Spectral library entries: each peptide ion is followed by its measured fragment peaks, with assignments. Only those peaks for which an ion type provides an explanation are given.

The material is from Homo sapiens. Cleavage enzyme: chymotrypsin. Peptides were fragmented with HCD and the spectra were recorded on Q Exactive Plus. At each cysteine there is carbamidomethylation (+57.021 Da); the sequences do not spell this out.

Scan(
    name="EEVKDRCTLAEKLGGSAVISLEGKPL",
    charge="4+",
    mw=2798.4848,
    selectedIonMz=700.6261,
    peaks=[
    (102.055,4.80,"a(1)"),
    (129.112,3.50,"immonium R"),
    (173.128,22.27,"int(IS-CO)"),
    (183.113,3.15,"int(IS-H2O)"),
    (185.165,10.80,"int(VI-CO)"),
    (186.123,52.83,"int(GK)"),
    (201.123,30.35,"int(IS)"),
    (213.159,4.16,"int(VI)"),
    (215.138,3.83,"int(TL)"),
    (229.120,3.21,"int(EV)"),
    (229.154,100.00,"y(2)"),
    (231.097,4.15,"a(2)"),
    (241.082,3.33,"b(2)-H2O"),
    (243.133,5.54,"int(LE)"),
    (259.092,11.07,"b(2)"),
    (297.156,20.34,"int(EGK-H2O)"),
    (315.165,20.59,"int(EGK)"),
    (328.703,3.69,"y(6)^2"),
    (330.165,8.91,"a(3)"),
    (357.249,4.01,"y(3)"),
    (387.185,7.11,"int(SLEG)"),
    (414.270,21.13,"y(4)"),
    (428.250,8.75,"int(EKLG)"),
    (443.251,3.63,"int(ISLE)"),
    (525.301,9.05,"y(5)-H2O"),
    (543.313,24.66,"y(5)"),
    (615.645,9.52,"b(17)^3"),
    (628.372,8.29,"y(19)^3"),
    (648.665,12.41,"b(18)^3"),
    (656.398,17.64,"y(6)"),
    (666.315,5.08,"b(11)^2"),
    (686.361,5.11,"b(19)^3"),
    (696.367,4.22,"precursor-NH3^4"),
    (715.368,6.57,"b(20)^3"),
    (725.418,4.20,"y(7)-H2O"),
    (730.365,8.42,"b(12)^2"),
    (743.428,42.02,"y(7)"),
    (777.890,3.54,"b(13)-H2O^2"),
    (786.902,9.53,"b(13)^2"),
    (815.426,5.32,"b(14)^2"),
    (856.517,14.01,"y(8)"),
    (913.954,17.93,"b(17)-H2O^2"),
    (922.957,27.61,"b(17)^2"),
    (963.489,22.50,"b(18)-H2O^2"),
    (972.493,48.75,"b(18)^2"),
    (1020.026,4.49,"b(19)-H2O^2"),
    (1029.040,7.96,"b(19)^2"),
    (1063.542,10.23,"b(20)-H2O^2"),
    (1072.560,9.61,"b(20)^2"),
    (1131.536,4.17,"b(9)"),
    (1202.568,4.44,"b(10)"),
    (1331.608,7.12,"b(11)")
]
)
ID confidence: confident, 99%

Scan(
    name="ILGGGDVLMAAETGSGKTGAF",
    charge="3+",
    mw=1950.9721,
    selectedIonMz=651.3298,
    peaks=[
    (102.055,22.61,"immonium E"),
    (104.053,37.77,"immonium M"),
    (120.081,65.67,"immonium F"),
    (143.081,12.23,"int(AA)"),
    (159.077,12.76,"int(TG)"),
    (166.086,56.88,"y(1)"),
    (173.092,6.07,"int(AE-CO)"),
    (186.123,24.08,"int(GK)"),
    (199.180,100.00,"a(2)"),
    (201.087,19.74,"int(AE)"),
    (203.085,5.35,"int(MA)"),
    (227.175,43.68,"b(2)"),
    (230.113,8.68,"int(TGA)"),
    (237.123,9.71,"y(2)"),
    (272.123,10.03,"int(GDV)"),
    (273.155,7.42,"int(SGK)"),
    (274.121,5.61,"int(MAA)"),
    (287.097,13.71,"int(GGGD)"),
    (330.178,6.12,"int(GSGK)"),
    (395.196,7.37,"y(4)"),
    (404.203,7.82,"y(9)-H2O^2"),
    (495.254,9.08,"b(6)-H2O"),
    (523.287,10.65,"y(5)"),
    (580.307,36.13,"y(6)"),
    (594.325,6.88,"b(7)-H2O"),
    (667.340,33.18,"y(7)"),
    (706.352,8.13,"y(8)-H2O"),
    (724.361,64.99,"y(8)"),
    (807.398,8.03,"y(9)-H2O"),
    (825.407,44.04,"y(9)"),
    (856.458,24.33,"b(9)"),
    (927.494,13.84,"b(10)"),
    (936.432,13.44,"y(10)-H2O"),
    (954.452,15.27,"y(10)"),
    (998.530,8.75,"b(11)"),
    (1025.488,13.38,"y(11)"),
    (1078.517,12.77,"y(12)-H2O"),
    (1096.523,10.29,"y(12)"),
    (1209.557,8.81,"y(13)-H2O"),
    (1227.565,5.62,"y(13)")
]
)
ID confidence: confident, 99%

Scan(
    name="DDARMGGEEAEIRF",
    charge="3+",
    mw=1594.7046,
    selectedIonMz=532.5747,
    peaks=[
    (102.055,87.06,"immonium E"),
    (104.053,9.39,"immonium M"),
    (115.050,6.01,"int(GG)"),
    (120.081,30.35,"immonium F"),
    (159.076,13.07,"int(DA-CO)"),
    (166.086,24.16,"y(1)"),
    (173.092,14.39,"int(EA-CO)"),
    (183.076,7.37,"int(EA-H2O)"),
    (187.071,10.93,"int(DA)"),
    (201.087,13.23,"int(EA)"),
    (203.066,31.86,"a(2)"),
    (231.061,33.47,"b(2)"),
    (241.081,15.05,"int(EE-H2O)"),
    (244.092,7.42,"int(GGE)"),
    (259.092,17.08,"int(EE)"),
    (273.655,6.65,"y(4)-H2O^2"),
    (305.160,7.88,"y(2)-NH3"),
    (322.187,38.13,"y(2)"),
    (435.271,96.58,"y(3)"),
    (458.198,20.00,"b(4)"),
    (470.270,6.24,"int(AEIR)"),
    (481.188,7.56,"b(9)^2"),
    (546.306,11.93,"y(4)-H2O"),
    (564.313,87.45,"y(4)"),
    (589.239,7.57,"b(5)"),
    (635.350,100.00,"y(5)"),
    (646.256,9.90,"b(6)"),
    (647.815,9.45,"y(11)^2"),
    (674.328,22.47,"y(12)-H2O^2"),
    (683.330,45.46,"y(12)^2"),
    (703.282,43.48,"b(7)"),
    (731.841,6.31,"y(13)-H2O^2"),
    (746.382,18.81,"y(6)-H2O"),
    (764.391,35.23,"y(6)"),
    (804.326,13.54,"a(8)"),
    (832.322,66.41,"b(8)"),
    (933.365,7.28,"a(9)"),
    (961.366,33.28,"b(9)")
]
)
ID confidence: confident, 99%

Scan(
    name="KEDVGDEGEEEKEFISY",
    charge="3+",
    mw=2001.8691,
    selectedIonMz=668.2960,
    peaks=[
    (102.055,12.63,"immonium E"),
    (120.081,22.28,"immonium F"),
    (129.102,31.59,"int(VG-CO)"),
    (136.076,48.39,"immonium Y"),
    (157.097,2.87,"int(VG)"),
    (173.129,4.79,"int(IS-CO)"),
    (182.081,100.00,"y(1)"),
    (187.071,4.81,"int(EG)"),
    (201.123,7.14,"int(IS)"),
    (233.165,6.12,"int(FI-CO)"),
    (240.134,8.54,"b(2)-H2O"),
    (249.123,2.73,"int(EF-CO)"),
    (251.102,9.96,"y(2)-H2O"),
    (258.144,7.65,"b(2)"),
    (261.160,2.88,"int(FI)"),
    (269.113,90.33,"y(2)"),
    (277.117,6.90,"int(EF)"),
    (373.173,6.88,"b(3)"),
    (444.246,2.79,"a(4)"),
    (472.240,9.68,"b(4)"),
    (518.294,5.00,"int(KEFI)"),
    (529.265,4.57,"b(5)"),
    (534.252,2.92,"int(EKEF)"),
    (644.290,18.47,"b(6)"),
    (728.808,9.72,"b(13)-H2O^2"),
    (737.814,15.04,"b(13)^2"),
    (811.346,17.27,"b(14)^2"),
    (830.351,6.99,"b(8)"),
    (902.394,3.78,"b(16)-H2O^2"),
    (915.446,3.16,"y(7)"),
    (959.394,10.53,"b(9)"),
    (1088.439,7.39,"b(10)"),
    (1199.462,3.27,"b(11)-H2O"),
    (1217.478,15.43,"b(11)")
]
)
ID confidence: confident, 99%

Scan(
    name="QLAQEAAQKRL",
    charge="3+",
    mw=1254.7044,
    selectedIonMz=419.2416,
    peaks=[
    (101.071,31.35,"a(1)"),
    (102.055,20.64,"immonium E"),
    (115.087,16.44,"int(AA-CO)"),
    (132.102,7.03,"y(1)"),
    (143.081,22.87,"int(AA)"),
    (185.128,6.90,"int(LA)"),
    (200.103,51.90,"int(AQ)"),
    (214.154,26.98,"a(2)"),
    (224.139,13.51,"b(2)-H2O"),
    (225.122,12.53,"b(2)-NH3"),
    (258.109,8.94,"int(QE)"),
    (264.169,10.19,"y(4)-NH3^2"),
    (288.203,15.32,"y(2)"),
    (295.176,12.86,"b(3)-H2O"),
    (296.160,7.99,"b(3)-NH3"),
    (308.201,19.70,"y(5)^2"),
    (329.143,11.87,"int(AQE)"),
    (343.718,35.75,"y(6)^2"),
    (399.234,41.81,"y(7)-H2O^2"),
    (408.240,37.70,"y(7)^2"),
    (413.238,100.00,"precursor-H2O^3"),
    (416.297,30.53,"y(3)"),
    (423.234,29.48,"b(4)-H2O"),
    (463.263,47.73,"y(8)-H2O^2"),
    (463.756,99.89,"y(8)-NH3^2"),
    (472.270,21.71,"y(8)^2"),
    (507.787,86.30,"y(9)^2"),
    (527.328,14.91,"y(4)-NH3"),
    (544.355,52.48,"y(4)"),
    (552.276,52.77,"b(5)-H2O"),
    (562.808,6.97,"b(10)^2"),
    (564.327,8.62,"y(10)^2"),
    (598.367,18.28,"y(5)-NH3"),
    (615.393,63.96,"y(5)"),
    (623.314,20.82,"b(6)-H2O"),
    (686.429,45.79,"y(6)"),
    (815.471,50.24,"y(7)")
]
)
ID confidence: confident, 99%

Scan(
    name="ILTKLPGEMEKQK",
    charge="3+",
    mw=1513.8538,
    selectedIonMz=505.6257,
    peaks=[
    (101.071,4.35,"immonium Q"),
    (102.055,5.53,"immonium E"),
    (104.053,7.13,"immonium M"),
    (129.102,85.33,"y(1)-H2O"),
    (130.086,3.75,"y(1)-NH3"),
    (147.113,5.37,"y(1)"),
    (155.081,3.77,"int(PG)"),
    (187.144,5.12,"int(LT-CO)"),
    (199.180,67.29,"a(2)"),
    (212.139,5.39,"int(TK-H2O)"),
    (215.139,6.62,"int(LT)"),
    (227.175,17.75,"b(2)"),
    (230.149,38.92,"int(TK)"),
    (242.186,3.68,"int(KL)"),
    (257.161,4.47,"y(2)-H2O"),
    (258.144,5.86,"y(2)-NH3"),
    (275.171,5.29,"y(2)"),
    (284.123,4.04,"int(PGE)"),
    (325.222,16.87,"int(LTK-H2O)"),
    (332.177,4.68,"y(5)^2"),
    (343.233,38.36,"int(LTK)"),
    (403.266,9.02,"y(3)"),
    (430.234,2.49,"y(11)^3"),
    (438.307,12.04,"b(4)-H2O"),
    (456.317,22.36,"b(4)"),
    (467.931,5.30,"y(12)^3"),
    (473.735,24.12,"y(8)^2"),
    (499.615,3.98,"precursor-H2O^3"),
    (514.298,2.49,"y(4)-H2O"),
    (530.277,12.95,"y(9)^2"),
    (532.311,7.79,"y(4)"),
    (544.205,4.49,"int(PGEME)"),
    (569.397,3.35,"b(5)"),
    (594.328,9.51,"y(10)^2"),
    (644.849,24.41,"y(11)^2"),
    (663.351,10.21,"y(5)"),
    (672.300,9.33,"int(PGEMEK)"),
    (692.387,5.45,"y(12)-H2O^2"),
    (701.393,16.45,"y(12)^2"),
    (849.413,10.60,"y(7)"),
    (852.509,2.98,"b(8)"),
    (928.456,6.14,"y(8)-H2O"),
    (929.440,5.99,"y(8)-NH3"),
    (946.464,100.00,"y(8)"),
    (1041.528,3.53,"y(9)-H2O"),
    (1059.545,19.33,"y(9)")
]
)
ID confidence: confident, 99%